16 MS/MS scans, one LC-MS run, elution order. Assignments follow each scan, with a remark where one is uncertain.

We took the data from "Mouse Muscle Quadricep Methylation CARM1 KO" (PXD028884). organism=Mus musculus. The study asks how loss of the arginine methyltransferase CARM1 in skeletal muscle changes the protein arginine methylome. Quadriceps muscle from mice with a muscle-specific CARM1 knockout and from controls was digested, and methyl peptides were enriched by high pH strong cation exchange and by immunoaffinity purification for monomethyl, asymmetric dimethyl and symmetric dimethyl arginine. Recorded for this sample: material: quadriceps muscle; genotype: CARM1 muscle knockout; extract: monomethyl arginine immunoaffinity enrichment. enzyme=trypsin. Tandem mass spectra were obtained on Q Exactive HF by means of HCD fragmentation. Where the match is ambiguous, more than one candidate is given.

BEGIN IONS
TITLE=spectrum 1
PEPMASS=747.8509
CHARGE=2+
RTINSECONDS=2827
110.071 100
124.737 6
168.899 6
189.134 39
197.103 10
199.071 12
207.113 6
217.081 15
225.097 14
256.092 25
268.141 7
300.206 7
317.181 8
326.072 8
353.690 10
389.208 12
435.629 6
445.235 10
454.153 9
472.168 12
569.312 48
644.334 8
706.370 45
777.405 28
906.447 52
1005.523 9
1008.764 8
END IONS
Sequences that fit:
1. DTGSEVEAHGVSHR(me) (very likely)
Precursor error: +0.9 ppm; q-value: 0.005; Observed mass: 1493.687 Da
Peak assignments:
110.071,Imm-H
189.134,y1
197.103,int. SH-28
199.071,b2-18
217.081,b2
225.097,int. SH
256.092,b3-18
389.208,y7^2+
472.168,b5-18
569.312,y5
706.370,y6
777.405,y7
906.447,y8
1005.523,y9

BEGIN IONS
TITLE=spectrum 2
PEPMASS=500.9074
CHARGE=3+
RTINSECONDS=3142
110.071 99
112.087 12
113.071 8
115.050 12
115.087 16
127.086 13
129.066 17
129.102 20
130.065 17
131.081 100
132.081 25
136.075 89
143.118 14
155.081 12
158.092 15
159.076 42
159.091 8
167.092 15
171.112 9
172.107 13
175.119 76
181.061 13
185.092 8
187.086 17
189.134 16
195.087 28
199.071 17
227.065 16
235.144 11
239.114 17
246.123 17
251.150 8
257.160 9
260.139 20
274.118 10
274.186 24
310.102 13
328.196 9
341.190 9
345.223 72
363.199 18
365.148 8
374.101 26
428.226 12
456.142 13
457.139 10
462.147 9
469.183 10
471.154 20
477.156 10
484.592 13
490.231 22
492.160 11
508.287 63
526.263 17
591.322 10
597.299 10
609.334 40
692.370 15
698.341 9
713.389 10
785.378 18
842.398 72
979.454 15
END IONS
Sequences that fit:
1. SAVYTHGSTAYSSR(me) (very likely)
Precursor error: -0.1 ppm; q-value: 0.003; Observed mass: 1499.700 Da
Peak assignments:
110.071,Imm-H
131.081,a2
136.075,Imm-Y
159.076,b2
172.107,y1-17
189.134,y1
363.199,y3
490.231,y9^2+
526.263,y4
597.299,y5
698.341,y6
785.378,y7
842.398,y8
979.454,y9

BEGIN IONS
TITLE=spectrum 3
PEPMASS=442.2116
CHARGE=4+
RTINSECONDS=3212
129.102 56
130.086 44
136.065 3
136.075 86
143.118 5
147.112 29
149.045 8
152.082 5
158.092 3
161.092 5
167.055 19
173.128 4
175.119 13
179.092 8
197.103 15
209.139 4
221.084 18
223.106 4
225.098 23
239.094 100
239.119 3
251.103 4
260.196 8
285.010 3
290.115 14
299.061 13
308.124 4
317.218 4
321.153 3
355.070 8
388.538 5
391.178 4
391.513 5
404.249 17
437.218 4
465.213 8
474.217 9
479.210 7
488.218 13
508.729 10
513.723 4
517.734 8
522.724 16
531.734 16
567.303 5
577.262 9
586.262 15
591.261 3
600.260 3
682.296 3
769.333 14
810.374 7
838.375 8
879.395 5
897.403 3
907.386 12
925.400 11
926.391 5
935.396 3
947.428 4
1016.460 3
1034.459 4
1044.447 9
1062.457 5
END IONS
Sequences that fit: not identified
Observed mass: 1764.817 Da

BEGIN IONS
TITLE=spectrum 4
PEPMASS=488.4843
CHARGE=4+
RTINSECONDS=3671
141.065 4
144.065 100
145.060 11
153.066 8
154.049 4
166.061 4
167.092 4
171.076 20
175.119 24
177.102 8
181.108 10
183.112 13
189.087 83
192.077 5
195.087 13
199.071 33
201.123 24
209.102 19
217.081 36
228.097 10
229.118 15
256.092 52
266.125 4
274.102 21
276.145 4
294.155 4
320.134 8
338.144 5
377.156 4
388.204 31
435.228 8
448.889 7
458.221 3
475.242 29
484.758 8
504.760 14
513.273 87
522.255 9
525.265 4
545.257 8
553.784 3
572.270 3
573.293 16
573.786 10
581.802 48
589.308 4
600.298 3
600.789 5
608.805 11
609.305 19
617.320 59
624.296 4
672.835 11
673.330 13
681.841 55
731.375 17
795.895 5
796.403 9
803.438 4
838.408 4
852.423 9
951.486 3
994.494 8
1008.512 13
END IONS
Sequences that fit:
1. DTGSEVEAHGVSHR(me)GGWR (very likely)
Precursor error: -0.6 ppm; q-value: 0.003; Observed mass: 1949.908 Da
Peak assignments:
145.060,int. GS
167.092,int. HG-28
175.119,y1
181.108,int. AH-28
189.087,a2
195.087,int. HG
199.071,b2-18
201.123,int. EV-28
209.102,int. AH
217.081,b2
229.118,int. EV
256.092,b3-18
266.125,int. AHG
274.102,b3
294.155,int. HGV
320.134,int. EAH-18
338.144,int. EAH
388.204,y10^3+
435.228,y7^2+
475.242,y4
484.758,y8^2+
504.760,y9-17^2+
513.273,y9^2+
573.293,y10-17^2+
581.802,y10^2+
608.805,y11-17^2+
617.320,y11^2+
672.835,y12-18^2+
673.330,y12-17^2+
681.841,y12^2+
731.375,y13^2+
795.895,y14^2+
796.403,y14^2+ iso1
852.423,y7-17
951.486,y8-17
1008.512,y9-17

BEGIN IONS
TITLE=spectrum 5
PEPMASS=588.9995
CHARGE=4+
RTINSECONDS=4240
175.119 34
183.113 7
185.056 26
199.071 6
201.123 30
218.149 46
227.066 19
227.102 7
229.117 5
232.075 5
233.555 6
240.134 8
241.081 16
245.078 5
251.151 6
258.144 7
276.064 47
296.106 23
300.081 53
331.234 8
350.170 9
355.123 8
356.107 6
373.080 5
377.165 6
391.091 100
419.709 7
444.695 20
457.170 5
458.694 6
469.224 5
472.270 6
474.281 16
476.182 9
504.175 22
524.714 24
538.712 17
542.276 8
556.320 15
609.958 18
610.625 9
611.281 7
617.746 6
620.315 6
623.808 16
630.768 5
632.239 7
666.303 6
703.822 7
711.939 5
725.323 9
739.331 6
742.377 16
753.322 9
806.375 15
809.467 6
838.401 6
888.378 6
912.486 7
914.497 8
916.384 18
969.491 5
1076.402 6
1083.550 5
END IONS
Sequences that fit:
1. DC(cam)DLQEDAC(cam)YNC(cam)GR(me)GGHIAK (likely)
Observed mass: 2351.969 Da
Peak assignments:
201.123,y2-17
218.149,y2
276.064,b2
331.234,y3
373.080,b3-18
391.091,b3
476.182,a4
504.175,b4
542.276,y10^2+
623.808,y11^2+
632.239,b5
703.822,y12^2+
809.467,y8
1083.550,y10

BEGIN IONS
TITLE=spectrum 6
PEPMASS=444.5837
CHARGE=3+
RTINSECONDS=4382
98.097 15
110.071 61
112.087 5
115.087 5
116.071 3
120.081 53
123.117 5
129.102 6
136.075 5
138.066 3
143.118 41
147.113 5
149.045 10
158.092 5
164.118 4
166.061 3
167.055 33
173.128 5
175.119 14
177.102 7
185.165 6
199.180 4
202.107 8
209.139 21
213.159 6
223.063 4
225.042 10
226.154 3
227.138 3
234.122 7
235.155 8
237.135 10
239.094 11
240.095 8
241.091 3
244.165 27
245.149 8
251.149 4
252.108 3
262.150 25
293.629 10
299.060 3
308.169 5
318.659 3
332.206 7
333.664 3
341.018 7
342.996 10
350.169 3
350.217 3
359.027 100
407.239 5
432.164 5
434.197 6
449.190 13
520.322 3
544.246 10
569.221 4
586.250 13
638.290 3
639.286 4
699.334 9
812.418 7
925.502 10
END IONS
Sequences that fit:
1. (cam)-IHVLILHNC(cam)R (likely)
2. IH(cam)VLILHNC(cam)R (long shot)
The peaks do not settle the modification site.
Observed mass: 1330.729 Da
Peak assignments for the first candidate:
110.071,Imm-H
112.087,Imm-R-17
143.118,a1
158.092,y1-17
175.119,y1
293.629,y4^2+
308.169,b2
350.169,y5^2+
350.217,int. HVL
407.239,b3
432.164,y3-17
449.190,y3
520.322,b4
569.221,y4-17
586.250,y4
699.334,y5
812.418,y6
925.502,y7

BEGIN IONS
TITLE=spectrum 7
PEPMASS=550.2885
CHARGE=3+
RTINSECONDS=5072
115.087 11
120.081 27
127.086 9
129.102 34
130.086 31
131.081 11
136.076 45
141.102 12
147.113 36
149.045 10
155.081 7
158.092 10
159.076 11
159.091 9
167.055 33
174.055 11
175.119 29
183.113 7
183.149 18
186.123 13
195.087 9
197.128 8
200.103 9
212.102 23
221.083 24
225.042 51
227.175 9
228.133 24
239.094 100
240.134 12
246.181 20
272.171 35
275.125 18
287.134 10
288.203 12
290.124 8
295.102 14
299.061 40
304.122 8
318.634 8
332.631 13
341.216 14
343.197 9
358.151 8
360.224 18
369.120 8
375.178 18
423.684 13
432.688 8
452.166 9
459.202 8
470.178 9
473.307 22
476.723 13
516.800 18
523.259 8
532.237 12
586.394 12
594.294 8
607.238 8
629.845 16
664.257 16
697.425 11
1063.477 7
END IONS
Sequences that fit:
1. NW(diox)HHGLSAQILNVK (very likely)
Precursor error: -2.7 ppm; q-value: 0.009; Observed mass: 1647.844 Da
Peak assignments:
129.102,y1-18
130.086,y1-17
147.113,y1
159.091,Imm-W
246.181,y2
287.134,int. SAQ
304.122,b4^2+
332.631,b5^2+
341.216,int. ILN
343.197,y3-17
360.224,y3
423.684,b7-18^2+
432.688,b7^2+
452.166,b3-18
459.202,b8-18^2+
470.178,b3
473.307,y4
532.237,b9^2+
586.394,y5
607.238,b4
664.257,b5
697.425,y6-17
1063.477,b9

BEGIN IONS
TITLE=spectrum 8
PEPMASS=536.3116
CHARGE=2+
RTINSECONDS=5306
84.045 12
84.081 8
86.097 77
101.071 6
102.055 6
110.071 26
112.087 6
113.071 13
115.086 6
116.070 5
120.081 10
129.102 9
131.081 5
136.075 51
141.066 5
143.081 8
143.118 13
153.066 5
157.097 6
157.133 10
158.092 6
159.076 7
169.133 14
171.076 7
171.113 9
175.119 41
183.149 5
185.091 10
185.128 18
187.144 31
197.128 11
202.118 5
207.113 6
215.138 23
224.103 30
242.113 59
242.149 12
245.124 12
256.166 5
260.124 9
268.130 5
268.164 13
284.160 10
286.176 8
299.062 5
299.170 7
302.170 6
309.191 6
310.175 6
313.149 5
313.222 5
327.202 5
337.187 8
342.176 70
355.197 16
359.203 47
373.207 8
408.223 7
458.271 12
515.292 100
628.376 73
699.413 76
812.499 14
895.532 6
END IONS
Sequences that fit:
1. ASTLALGVPSR (likely)
Observed mass: 1070.609 Da
Peak assignments:
86.097,Imm-L/I
112.087,Imm-R-17
129.102,int. GV-28
131.081,a2
141.066,b2-18
143.118,int. LG-28
157.097,int. GV
157.133,int. LA-28
158.092,y1-17
159.076,b2
169.133,int. VP-28
171.113,int. LG
175.119,y1
185.091,int. PS
185.128,int. LA
187.144,int. TL-28
197.128,int. VP
215.138,int. TL
242.113,b3-18
242.149,int. ALG
245.124,y2-17
260.124,b3
268.164,int. TLA-18
284.160,int. VPS
286.176,int. TLA
302.170,int. STL
342.176,y3-17
355.197,b4-18
359.203,y3
373.207,b4
458.271,y4
515.292,y5
628.376,y6
699.413,y7
812.499,y8
895.532,y9-18

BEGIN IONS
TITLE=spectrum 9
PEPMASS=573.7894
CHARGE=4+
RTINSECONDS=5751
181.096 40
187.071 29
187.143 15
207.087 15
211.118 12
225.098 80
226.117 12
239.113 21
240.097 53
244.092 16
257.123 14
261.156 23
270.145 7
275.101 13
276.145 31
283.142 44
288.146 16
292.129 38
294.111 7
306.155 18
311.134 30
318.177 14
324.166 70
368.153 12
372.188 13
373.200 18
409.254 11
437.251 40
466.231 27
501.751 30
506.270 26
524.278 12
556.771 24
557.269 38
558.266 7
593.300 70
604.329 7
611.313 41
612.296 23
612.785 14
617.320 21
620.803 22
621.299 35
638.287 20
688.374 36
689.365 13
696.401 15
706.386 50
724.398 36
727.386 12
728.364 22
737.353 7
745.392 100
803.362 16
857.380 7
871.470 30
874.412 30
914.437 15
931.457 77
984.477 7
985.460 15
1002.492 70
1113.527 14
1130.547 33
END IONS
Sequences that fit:
1. HSVISSLFYQQAGEGAER(me)GNK (likely)
2. HSVISSLFYQQAGEGAE(me)RGNK (long shot)
The peaks do not settle the modification site.
Observed mass: 2291.128 Da
Peak assignments for the first candidate:
187.071,int. GE
207.087,b2-18
225.098,b2
244.092,int. GEG
257.123,int. QQ
261.156,y2
292.129,int. YQ
318.177,y3
324.166,b3
373.200,y7^2+
409.254,a4
437.251,b4
466.231,y9^2+
501.751,y10^2+
506.270,b5-18
524.278,b5
556.771,y11-18^2+
557.269,y11-17^2+
593.300,b6-18
611.313,b6
620.803,y12-18^2+
621.299,y12-17^2+
688.374,y6
696.401,a7
706.386,b7-18
724.398,b7
727.386,y7-18
728.364,y7-17
745.392,y7
871.470,b8
914.437,y9-17
931.457,y9
984.477,y10-18
985.460,y10-17
1002.492,y10
1113.527,y11-17
1130.547,y11

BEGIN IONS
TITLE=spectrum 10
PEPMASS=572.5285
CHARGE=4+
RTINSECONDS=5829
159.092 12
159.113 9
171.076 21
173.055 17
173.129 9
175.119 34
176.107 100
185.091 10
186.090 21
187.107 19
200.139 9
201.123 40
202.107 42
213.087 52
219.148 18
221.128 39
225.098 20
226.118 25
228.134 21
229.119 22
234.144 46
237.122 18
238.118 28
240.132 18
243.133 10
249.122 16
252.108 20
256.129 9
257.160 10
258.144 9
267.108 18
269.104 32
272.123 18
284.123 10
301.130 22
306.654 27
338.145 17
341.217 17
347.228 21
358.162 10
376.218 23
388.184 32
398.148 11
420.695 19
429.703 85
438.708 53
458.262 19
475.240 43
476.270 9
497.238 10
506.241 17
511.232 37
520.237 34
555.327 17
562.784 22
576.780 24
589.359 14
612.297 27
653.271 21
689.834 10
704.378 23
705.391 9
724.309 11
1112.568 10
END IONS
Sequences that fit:
1. HSLHHYTYLPDAM(ox)DLELSK isolated at M+1 (very likely)
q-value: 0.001; Observed mass: 2286.085 Da (M+1 peak)
Peak assignments:
225.098,b2
229.119,b4-18^2+
234.144,y2
284.123,int. PDA
306.654,b5^2+
347.228,y3
358.162,int. DLE
388.184,b6^2+
429.703,b7-18^2+
438.708,b7^2+
458.262,y4-18
475.240,b4
476.270,y4
511.232,b8-18^2+
520.237,b8^2+
576.780,b9^2+
589.359,y5
612.297,b5
704.378,y6

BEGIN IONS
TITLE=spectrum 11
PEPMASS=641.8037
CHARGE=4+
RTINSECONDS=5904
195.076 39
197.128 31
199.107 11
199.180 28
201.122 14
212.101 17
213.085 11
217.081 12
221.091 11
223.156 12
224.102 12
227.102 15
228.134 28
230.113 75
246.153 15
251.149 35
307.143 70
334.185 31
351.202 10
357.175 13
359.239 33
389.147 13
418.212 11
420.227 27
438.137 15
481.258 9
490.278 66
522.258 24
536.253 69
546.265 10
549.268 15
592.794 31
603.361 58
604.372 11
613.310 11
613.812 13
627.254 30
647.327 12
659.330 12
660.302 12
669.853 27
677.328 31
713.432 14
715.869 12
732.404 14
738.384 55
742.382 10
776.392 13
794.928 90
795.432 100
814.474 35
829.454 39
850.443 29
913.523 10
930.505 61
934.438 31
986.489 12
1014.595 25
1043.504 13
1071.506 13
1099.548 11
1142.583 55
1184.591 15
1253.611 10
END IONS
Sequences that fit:
1. LSEHC(cam)PPLHIPGSM(ox)SEVQELC(cam)K (likely)
2. LSEHC(cam)PPLHIP(ox)GSMSEVQELC(cam)K (long shot)
The peaks do not settle the modification site.
Observed mass: 2563.186 Da
Peak assignments for the first candidate:
201.122,b2
307.143,y2
357.175,int. EVQ
389.147,int. PGSM(ox)
420.227,y3
536.253,b9^2+
549.268,y4
592.794,b10^2+
627.254,b5
660.302,y5-17
677.328,y5
776.392,y6
934.438,b8
1043.504,a9
1071.506,b9
1184.591,b10

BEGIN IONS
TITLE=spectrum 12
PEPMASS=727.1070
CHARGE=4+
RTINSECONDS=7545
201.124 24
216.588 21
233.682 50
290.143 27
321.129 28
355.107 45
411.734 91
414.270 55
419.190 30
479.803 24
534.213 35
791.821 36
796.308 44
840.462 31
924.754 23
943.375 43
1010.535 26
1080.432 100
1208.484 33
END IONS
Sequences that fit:
1. QSVGRGLQLTP(ox)GIGGMQQHFFDDEDR isolated at M+1 (toss-up)
2. QSVGRGLQLTPGIGGM(ox)QQHFFDDEDR isolated at M+1 (long shot)
The peaks do not settle the modification site.
Observed mass: 2904.399 Da (M+1 peak)
Peak assignments for the first candidate:
290.143,y2
419.190,y3
534.213,y4
796.308,y6
943.375,y7
1080.432,y8
1208.484,y9

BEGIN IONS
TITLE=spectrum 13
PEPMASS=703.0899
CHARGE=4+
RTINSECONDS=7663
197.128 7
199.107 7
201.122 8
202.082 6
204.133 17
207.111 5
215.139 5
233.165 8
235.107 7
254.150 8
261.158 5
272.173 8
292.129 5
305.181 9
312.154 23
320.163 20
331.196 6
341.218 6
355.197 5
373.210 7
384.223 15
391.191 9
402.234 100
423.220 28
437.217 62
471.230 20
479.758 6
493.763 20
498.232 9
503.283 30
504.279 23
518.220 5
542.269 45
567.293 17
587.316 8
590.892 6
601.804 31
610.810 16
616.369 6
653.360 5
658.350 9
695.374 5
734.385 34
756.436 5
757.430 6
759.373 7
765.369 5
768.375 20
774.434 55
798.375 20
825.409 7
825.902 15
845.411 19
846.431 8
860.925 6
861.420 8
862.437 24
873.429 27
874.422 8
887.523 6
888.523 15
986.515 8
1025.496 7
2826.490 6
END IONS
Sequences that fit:
1. (cam)-RQEAPPHIFSISDNAYQFM(ox)LTDR (toss-up)
2. RQE(cam)APPHIFSISDNAYQFM(ox)LTDR (long shot)
The peaks do not settle the modification site.
Observed mass: 2808.330 Da
Peak assignments for the first candidate:
320.163,b5^2+
391.191,y3
437.217,b7^2+
471.230,b3
493.763,b8^2+
504.279,y4
542.269,b4
567.293,b9^2+
587.316,y5-64
601.804,b10-18^2+
610.810,b10^2+
658.350,b11-18^2+
734.385,y6-64
759.373,b13-18^2+
768.375,b13^2+
798.375,y6
825.409,b14^2+
860.925,b15^2+
861.420,b15^2+ iso1
862.437,y7-64
873.429,b7
986.515,b8
1025.496,y8-64

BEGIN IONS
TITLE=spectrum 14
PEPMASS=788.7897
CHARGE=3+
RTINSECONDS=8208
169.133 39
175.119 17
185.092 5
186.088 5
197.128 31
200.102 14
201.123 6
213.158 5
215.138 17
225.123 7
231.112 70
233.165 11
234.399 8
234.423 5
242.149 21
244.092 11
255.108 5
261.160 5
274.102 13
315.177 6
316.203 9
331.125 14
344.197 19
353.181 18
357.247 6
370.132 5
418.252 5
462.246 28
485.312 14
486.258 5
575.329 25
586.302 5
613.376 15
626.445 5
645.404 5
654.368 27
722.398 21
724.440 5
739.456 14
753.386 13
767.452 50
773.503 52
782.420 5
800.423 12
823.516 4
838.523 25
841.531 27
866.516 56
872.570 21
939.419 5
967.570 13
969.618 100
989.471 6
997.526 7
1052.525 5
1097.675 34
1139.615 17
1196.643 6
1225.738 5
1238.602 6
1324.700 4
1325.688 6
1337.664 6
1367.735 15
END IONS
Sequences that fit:
1. (cam)-VGAGRGVLVTGDGAGAPVFLRPLK (likely)
Observed mass: 2363.347 Da
Peak assignments:
169.133,int. PV-28
186.088,int. GAG
197.128,int. PV
200.102,int. AGA
201.123,int. VT
213.158,int. VL
233.165,int. FL-28
244.092,int. DGA
261.160,int. FL
274.102,int. TGD
331.125,int. TGDG
344.197,int. PVF
357.247,y3
485.312,y8^2+
613.376,y12^2+
626.445,y5
654.368,b7
739.456,a8
767.452,b8
773.503,y6
838.523,a9
866.516,b9
872.570,y7
967.570,b10
969.618,y8
1097.675,y10
1139.615,b12
1196.643,b13
1225.738,y12
1324.700,b15

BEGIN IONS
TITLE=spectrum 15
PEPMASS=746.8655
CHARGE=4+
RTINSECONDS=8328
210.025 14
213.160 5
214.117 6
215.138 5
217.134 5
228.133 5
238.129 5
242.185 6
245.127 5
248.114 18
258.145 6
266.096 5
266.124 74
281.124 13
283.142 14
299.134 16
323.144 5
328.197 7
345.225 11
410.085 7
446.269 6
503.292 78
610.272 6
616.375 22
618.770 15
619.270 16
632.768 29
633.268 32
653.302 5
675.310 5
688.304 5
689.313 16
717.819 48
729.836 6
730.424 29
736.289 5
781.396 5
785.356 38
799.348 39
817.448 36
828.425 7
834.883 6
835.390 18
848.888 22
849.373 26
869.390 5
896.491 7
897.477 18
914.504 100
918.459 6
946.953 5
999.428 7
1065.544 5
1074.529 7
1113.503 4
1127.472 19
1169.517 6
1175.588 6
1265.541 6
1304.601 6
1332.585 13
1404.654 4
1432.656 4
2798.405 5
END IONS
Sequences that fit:
1. AGHPFM(cam)WNEHLGYVLTC(cam)PSNLGTGLR (toss-up)
2. AGHPFMWNE(cam)HLGYVLTC(cam)PSNLGTGLR (long shot)
The peaks do not settle the modification site.
Observed mass: 2983.433 Da
Peak assignments for the first candidate:
213.160,int. VL
215.138,int. LT
217.134,int. PF-28
228.133,int. NL
238.129,a3
245.127,int. PF
248.114,b3-18
266.124,b3
281.124,int. PSN-18
299.134,int. PSN
328.197,y3-17
345.225,y3
446.269,y4
503.292,y5
616.375,y6
619.270,int. PFM(cam)W
632.768,b10^2+
633.268,b10^2+ iso1
689.313,b11^2+
717.819,b12^2+
730.424,y7
799.348,b13^2+
817.448,y8
848.888,b14^2+
896.491,y9-18
897.477,y9-17
914.504,y9
946.953,b16-18^2+
1074.529,y10
1127.472,b9
1175.588,y11

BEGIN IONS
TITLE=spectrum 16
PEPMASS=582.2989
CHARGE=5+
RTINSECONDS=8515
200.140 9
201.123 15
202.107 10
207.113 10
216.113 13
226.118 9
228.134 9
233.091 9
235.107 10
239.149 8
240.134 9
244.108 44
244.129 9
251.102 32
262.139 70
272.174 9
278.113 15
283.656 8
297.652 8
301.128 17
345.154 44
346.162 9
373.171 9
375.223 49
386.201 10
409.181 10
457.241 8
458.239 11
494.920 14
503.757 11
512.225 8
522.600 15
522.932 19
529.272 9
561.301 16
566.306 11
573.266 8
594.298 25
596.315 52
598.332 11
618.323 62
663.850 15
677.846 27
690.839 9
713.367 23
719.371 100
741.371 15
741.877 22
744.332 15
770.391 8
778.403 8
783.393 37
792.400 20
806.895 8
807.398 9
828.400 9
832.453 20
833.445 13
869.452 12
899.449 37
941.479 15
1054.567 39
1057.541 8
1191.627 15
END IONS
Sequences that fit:
1. GKAEAHFSLIHYAGTVDYNITGWLDK isolated at M+1 (very likely)
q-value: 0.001; Observed mass: 2906.458 Da (M+1 peak)
Peak assignments:
200.140,int. KA
201.123,int. SL
207.113,int. FS-28
216.113,int. GW-28
228.134,int. NI
235.107,int. FS
239.149,b3-18
240.134,b3-17
244.108,int. GW
244.129,y2-18
262.139,y2
278.113,int. YN
297.652,b6^2+
301.128,int. HY
345.154,int. TGW
373.171,int. GTVD
375.223,y3
386.201,b4
409.181,int. AEAH
457.241,b5
458.239,int. ITGW
494.920,b14^3+
561.301,y4
566.306,a6
594.298,b6
596.315,b11^2+
618.323,y5
677.846,b12^2+
713.367,b13^2+
719.371,y6
741.371,b7
741.877,b14^2+
783.393,b15-18^2+
792.400,b15^2+
828.400,b8
832.453,y7
899.449,b17^2+
941.479,b9
1054.567,b10
1191.627,b11